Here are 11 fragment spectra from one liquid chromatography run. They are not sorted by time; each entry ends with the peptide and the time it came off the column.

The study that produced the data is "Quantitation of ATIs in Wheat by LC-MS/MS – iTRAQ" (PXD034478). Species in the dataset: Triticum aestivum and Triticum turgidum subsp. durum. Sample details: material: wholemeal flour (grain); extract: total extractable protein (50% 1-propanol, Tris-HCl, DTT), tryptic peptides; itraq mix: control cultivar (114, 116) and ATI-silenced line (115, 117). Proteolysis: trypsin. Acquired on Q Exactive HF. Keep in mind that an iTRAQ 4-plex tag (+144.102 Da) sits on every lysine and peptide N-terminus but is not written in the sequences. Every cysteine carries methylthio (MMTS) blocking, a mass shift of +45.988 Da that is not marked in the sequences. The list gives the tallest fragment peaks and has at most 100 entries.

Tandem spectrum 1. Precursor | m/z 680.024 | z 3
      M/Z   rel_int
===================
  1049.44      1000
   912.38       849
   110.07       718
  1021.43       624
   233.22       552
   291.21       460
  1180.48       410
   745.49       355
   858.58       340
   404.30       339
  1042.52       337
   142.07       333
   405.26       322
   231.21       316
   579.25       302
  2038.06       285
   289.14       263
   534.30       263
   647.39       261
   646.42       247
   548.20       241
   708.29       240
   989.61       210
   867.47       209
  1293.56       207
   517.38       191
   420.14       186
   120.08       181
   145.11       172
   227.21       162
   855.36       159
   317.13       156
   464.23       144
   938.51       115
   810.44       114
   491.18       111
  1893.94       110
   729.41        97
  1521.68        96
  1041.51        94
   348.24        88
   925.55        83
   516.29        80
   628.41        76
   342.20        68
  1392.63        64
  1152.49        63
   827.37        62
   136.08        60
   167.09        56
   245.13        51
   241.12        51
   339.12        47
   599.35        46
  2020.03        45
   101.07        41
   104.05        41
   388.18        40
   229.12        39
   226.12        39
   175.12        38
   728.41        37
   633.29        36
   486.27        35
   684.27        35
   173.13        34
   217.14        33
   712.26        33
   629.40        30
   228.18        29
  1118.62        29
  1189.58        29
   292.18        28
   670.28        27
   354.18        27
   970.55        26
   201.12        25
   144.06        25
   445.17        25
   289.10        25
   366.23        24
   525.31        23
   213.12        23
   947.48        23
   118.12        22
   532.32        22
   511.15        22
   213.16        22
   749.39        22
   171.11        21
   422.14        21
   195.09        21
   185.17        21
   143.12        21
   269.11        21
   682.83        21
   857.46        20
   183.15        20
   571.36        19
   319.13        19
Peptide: FGDDEFGHMLVEILK
Conf.: 99%
Alternative assignments: nothing close
Marked peaks:
y1: 291.21
y2: 404.30
y3: 517.38
y4: 646.42
y5: 745.49
y6: 858.58
y7: 989.61
b1: 292.18
b3: 464.23
b4: 579.25
b5: 708.29
b6: 855.36
b7: 912.38
b8: 1049.44
b9: 1180.48
b10: 1293.56
b11: 1392.63
b12: 1521.68
y4-H2O: 628.41
y4-NH3: 629.40
a6: 827.37
a9: 1152.49
prec: 2038.06
internal GH-CO: 167.09
internal LV-CO: 185.17
internal GH: 195.09
internal VE-CO: 201.12
internal LV: 213.16
internal ML-CO: 217.14
internal VE: 229.12
internal ML: 245.13
internal HM: 269.11
internal LVE: 342.20
Imm-M: 104.05
Imm-H: 110.07
Imm-F: 120.08
whole tag: 145.11
RT: 73.7 min

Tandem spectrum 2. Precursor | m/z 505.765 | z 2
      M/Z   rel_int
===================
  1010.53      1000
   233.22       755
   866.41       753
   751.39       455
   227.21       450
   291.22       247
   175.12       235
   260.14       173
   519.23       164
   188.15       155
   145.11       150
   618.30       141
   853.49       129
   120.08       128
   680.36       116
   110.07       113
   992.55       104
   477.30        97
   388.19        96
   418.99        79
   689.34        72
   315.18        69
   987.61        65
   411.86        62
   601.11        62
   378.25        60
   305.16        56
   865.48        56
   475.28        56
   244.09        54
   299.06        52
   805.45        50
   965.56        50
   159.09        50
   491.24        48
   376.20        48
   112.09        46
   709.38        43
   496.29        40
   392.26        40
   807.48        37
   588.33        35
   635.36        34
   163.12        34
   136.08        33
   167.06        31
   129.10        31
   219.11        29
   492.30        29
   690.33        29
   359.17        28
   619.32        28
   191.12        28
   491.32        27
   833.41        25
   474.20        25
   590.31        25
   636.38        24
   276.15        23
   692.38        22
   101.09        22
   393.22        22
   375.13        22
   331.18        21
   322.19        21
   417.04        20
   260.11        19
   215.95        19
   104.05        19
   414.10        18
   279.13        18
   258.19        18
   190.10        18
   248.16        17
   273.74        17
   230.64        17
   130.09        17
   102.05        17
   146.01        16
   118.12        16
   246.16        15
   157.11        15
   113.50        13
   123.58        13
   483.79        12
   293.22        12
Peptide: DAGMVAFR
Conf.: 99%
Alternative assignments: nothing close
Marked peaks:
y1: 175.12
y2: 322.19
y3: 393.22
y4: 492.30
y6: 680.36
y7: 751.39
y7(2+): 376.20
b1: 260.14
b3: 388.19
b4: 519.23
b5: 618.30
b6: 689.34
y1-H2O: 157.11
y2-NH3: 305.16
a4: 491.24
a5: 590.31
internal AGM: 260.11
internal AGMV: 359.17
Imm-M: 104.05
Imm-R-NH3: 112.09
Imm-F: 120.08
whole tag: 145.11
RT: 26.2 min

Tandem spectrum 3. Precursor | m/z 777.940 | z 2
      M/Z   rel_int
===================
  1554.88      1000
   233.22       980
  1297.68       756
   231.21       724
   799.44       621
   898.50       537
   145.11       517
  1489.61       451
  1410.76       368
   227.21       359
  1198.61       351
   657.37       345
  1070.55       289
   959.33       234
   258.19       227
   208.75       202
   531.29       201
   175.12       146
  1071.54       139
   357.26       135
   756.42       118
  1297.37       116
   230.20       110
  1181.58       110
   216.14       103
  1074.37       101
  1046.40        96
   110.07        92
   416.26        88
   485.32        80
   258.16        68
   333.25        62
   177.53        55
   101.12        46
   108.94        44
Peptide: IVQGDVPQALTNR
Conf.: 99%
Alternative assignments: nothing close
Marked peaks:
y1: 175.12
y7: 799.44
y8: 898.50
y10: 1070.55
y11: 1198.61
y12: 1297.68
b1: 258.19
b2: 357.26
b3: 485.32
b5: 657.37
b6: 756.42
y11-NH3: 1181.58
a1: 230.20
whole tag: 145.11
RT: 35.6 min

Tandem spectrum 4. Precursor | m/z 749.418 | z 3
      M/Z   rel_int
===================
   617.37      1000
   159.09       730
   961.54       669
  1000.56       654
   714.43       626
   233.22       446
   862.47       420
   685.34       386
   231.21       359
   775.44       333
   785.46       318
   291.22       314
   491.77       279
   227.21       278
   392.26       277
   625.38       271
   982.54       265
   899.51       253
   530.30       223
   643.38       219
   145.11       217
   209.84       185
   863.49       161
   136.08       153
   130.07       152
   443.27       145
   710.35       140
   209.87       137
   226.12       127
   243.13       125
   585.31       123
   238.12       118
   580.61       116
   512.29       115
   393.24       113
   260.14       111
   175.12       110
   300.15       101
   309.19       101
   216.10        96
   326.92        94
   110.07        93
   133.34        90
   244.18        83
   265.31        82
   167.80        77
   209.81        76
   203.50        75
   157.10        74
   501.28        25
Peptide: VQASIAANTWVVSGTPQTK
Conf.: 99%
Alternative assignments: nothing close
Marked peaks:
y1: 291.22
y2: 392.26
y4: 617.37
y4(2+): 309.19
y6: 775.44
y7: 862.47
y8: 961.54
b1: 244.18
b3: 443.27
b4: 530.30
b5: 643.38
b6: 714.43
b7: 785.46
b8: 899.51
b9: 1000.56
b4-H2O: 512.29
b5-H2O: 625.38
b9-H2O: 982.54
internal NT: 216.10
internal PQ: 226.12
Imm-W: 159.09
whole tag: 145.11
RT: 47.4 min

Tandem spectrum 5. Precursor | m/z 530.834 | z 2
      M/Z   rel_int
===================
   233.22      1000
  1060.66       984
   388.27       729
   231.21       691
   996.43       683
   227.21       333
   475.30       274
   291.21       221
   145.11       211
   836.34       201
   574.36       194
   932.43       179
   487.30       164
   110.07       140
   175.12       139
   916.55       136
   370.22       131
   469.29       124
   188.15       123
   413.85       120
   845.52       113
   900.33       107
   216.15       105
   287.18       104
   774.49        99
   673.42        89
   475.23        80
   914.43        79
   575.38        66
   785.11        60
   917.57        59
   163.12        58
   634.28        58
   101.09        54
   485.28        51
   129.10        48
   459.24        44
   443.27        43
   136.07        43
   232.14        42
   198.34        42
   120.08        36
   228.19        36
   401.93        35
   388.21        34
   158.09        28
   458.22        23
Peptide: AATVVSPK
Conf.: 99%
Alternative assignments: nothing close
Marked peaks:
y1: 291.21
y2: 388.27
y3: 475.30
y4: 574.36
y6: 774.49
y7: 845.52
b1: 216.15
b2: 287.18
b4: 487.30
b3-H2O: 370.22
b4-H2O: 469.29
a1: 188.15
prec: 1060.66
whole tag: 145.11
RT: 16.8 min

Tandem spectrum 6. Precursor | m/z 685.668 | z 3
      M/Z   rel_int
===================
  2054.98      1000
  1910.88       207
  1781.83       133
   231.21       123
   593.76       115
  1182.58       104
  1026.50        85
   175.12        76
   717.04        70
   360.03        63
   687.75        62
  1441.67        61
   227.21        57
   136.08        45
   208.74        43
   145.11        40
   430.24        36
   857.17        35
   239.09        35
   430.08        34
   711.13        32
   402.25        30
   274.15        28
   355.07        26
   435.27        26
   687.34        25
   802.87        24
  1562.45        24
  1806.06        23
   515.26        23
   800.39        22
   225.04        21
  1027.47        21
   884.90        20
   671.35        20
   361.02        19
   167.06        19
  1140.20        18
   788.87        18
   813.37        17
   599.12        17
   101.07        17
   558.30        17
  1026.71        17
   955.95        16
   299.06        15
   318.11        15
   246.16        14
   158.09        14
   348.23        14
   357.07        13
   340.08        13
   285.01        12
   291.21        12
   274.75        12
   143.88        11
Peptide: EGVQEADRPEEGYYIR
Conf.: 99%
Alternative assignments: nothing close
Marked peaks:
y1: 175.12
y5: 671.35
y6: 800.39
y8: 1026.50
y9: 1182.58
y13(2+): 813.37
y15: 1781.83
b1: 274.15
b3: 430.24
b4: 558.30
b5: 687.34
b8(2+): 515.26
b12: 1441.67
b13(2+): 802.87
y1-NH3: 158.09
a1: 246.16
a3: 402.25
prec: 2054.98
Imm-Q: 101.07
Imm-Y: 136.08
whole tag: 145.11
RT: 25.2 min

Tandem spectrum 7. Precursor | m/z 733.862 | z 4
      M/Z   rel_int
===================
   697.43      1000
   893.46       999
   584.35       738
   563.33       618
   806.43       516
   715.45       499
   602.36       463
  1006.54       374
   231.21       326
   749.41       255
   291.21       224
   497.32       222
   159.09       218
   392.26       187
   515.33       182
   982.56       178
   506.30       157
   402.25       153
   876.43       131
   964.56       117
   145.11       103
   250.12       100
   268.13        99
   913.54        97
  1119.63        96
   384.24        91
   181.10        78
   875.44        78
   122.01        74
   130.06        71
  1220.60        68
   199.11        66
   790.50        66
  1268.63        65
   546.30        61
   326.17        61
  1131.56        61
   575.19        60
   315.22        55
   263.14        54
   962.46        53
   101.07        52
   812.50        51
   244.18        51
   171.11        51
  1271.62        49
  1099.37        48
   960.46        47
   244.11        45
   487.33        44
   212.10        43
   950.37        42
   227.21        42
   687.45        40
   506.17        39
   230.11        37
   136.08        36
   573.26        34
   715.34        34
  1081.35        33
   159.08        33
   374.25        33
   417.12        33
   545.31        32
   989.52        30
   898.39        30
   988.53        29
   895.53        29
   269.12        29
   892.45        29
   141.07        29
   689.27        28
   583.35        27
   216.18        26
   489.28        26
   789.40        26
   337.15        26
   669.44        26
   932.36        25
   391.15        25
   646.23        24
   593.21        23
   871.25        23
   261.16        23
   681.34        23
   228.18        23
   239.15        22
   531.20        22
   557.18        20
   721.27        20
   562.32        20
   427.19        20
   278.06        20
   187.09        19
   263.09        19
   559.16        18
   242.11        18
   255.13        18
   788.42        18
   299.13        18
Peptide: VASISLPTSCASAGTQCLISGWGNTK
Conf.: 99%
Alternative assignments: nothing close
Marked peaks:
y1: 291.21
y2: 392.26
y3: 506.30
y4: 563.33
y5: 749.41
y6: 806.43
y7: 893.46
y8: 1006.54
y9: 1119.63
y10: 1268.63
b1: 244.18
b2: 315.22
b3: 402.25
b4: 515.33
b5: 602.36
b6: 715.45
b7: 812.50
b8: 913.54
b11: 1220.60
y3-NH3: 489.28
y4-H2O: 545.31
y4-NH3: 546.30
y6-H2O: 788.42
y6-NH3: 789.40
y7-H2O: 875.44
y7-NH3: 876.43
y8-H2O: 988.53
y8-NH3: 989.52
b3-H2O: 384.24
b4-H2O: 497.32
b5-H2O: 584.35
b6-H2O: 697.43
b8-H2O: 895.53
b9-H2O: 982.56
b10-H2O: 1131.56
a1: 216.18
a3: 374.25
a4: 487.33
a6: 687.45
internal AS-H2O: 141.07
internal AS: 159.08
internal PT-CO: 171.11
internal PT-H2O: 181.10
internal PT: 199.11
internal TQ-H2O: 212.10
internal TQ: 230.11
internal GW: 244.11
internal CL: 263.09
internal QC: 278.06
internal QCL: 391.15
internal PTSCA: 506.17
internal PTSCAS: 593.21
Imm-Q: 101.07
Imm-W: 159.09
whole tag: 145.11
RT: 74.1 min

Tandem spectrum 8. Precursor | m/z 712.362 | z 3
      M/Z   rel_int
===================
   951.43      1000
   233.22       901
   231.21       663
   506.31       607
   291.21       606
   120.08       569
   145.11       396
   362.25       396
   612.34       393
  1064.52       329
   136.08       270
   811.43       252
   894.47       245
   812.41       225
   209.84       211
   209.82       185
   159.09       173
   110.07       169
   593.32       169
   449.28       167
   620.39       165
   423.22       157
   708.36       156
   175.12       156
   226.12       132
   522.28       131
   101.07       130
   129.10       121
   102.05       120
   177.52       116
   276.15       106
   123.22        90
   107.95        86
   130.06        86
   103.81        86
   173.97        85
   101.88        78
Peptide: MFVADGGELLM[Oxidation]AQSYAK
Conf.: 99%
Alternative assignments: nothing close
Marked peaks:
y1: 291.21
y2: 362.25
y4: 612.34
b1: 276.15
b2: 423.22
b3: 522.28
b4: 593.32
b5: 708.36
b8: 951.43
b9: 1064.52
y7-CH4SO: 894.47
Imm-Q: 101.07
Imm-E: 102.05
Imm-F: 120.08
Imm-Y: 136.08
whole tag: 145.11
RT: 59.0 min

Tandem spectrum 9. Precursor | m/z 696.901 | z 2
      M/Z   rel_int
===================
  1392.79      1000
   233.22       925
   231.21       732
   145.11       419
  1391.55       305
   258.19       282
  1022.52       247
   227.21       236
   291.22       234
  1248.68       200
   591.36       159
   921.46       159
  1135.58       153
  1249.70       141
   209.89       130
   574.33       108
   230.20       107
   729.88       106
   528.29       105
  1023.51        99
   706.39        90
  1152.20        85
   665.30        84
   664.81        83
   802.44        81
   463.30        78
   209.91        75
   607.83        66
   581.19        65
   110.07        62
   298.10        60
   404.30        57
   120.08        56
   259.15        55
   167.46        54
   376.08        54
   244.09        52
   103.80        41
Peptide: LITGSADQTAK
Conf.: 99%
Alternative assignments: nothing close
Marked peaks:
y1: 291.22
y3: 463.30
y4: 591.36
y5: 706.39
y9: 1022.52
b1: 258.19
b7: 802.44
y4-NH3: 574.33
a1: 230.20
prec: 1392.79
whole tag: 145.11
RT: 20.3 min

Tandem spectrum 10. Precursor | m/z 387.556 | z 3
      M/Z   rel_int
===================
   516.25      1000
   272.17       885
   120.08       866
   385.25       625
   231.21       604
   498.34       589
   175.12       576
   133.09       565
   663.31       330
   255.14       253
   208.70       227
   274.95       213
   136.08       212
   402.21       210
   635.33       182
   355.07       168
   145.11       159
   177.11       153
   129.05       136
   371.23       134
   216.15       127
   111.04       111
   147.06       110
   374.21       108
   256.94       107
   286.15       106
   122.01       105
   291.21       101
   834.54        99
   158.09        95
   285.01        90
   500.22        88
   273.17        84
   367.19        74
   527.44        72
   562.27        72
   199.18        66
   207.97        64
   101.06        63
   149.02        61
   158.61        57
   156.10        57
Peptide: AGENFLIPR
Conf.: 99%
Alternative assignments: nothing close
Marked peaks:
y1: 175.12
y2: 272.17
y3: 385.25
y4: 498.34
b1: 216.15
b2: 273.17
b3: 402.21
b4: 516.25
b5: 663.31
y1-NH3: 158.09
y2-NH3: 255.14
a3: 374.21
a5: 635.33
Imm-F: 120.08
whole tag: 145.11
RT: 35.9 min

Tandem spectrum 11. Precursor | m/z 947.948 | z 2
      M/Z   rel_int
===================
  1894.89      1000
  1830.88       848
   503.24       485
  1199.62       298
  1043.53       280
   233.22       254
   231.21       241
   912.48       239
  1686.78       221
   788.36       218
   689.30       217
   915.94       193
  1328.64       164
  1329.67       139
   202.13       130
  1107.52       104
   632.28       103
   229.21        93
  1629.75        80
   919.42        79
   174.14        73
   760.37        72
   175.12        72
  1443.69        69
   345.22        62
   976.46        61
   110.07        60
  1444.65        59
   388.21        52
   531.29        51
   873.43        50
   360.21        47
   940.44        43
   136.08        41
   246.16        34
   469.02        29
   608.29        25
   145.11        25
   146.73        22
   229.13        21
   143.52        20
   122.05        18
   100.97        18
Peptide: GWDEGVMGM[Oxidation]QLGEVAR
Conf.: 95%
Alternative assignments: nothing close
Marked peaks:
y1: 175.12
y2: 246.16
y3: 345.22
y5: 531.29
y10: 1107.52
b1: 202.13
b2: 388.21
b3: 503.24
b4: 632.28
b5: 689.30
b6: 788.36
b7: 919.42
y2-NH3: 229.13
y9-CH4SO: 912.48
y10-CH4SO: 1043.53
y12-CH4SO: 1199.62
y14-CH4SO: 1443.69
a1: 174.14
a2: 360.21
a6: 760.37
prec-CH4SO(2+): 915.94
prec: 1894.89
whole tag: 145.11
RT: 51.7 min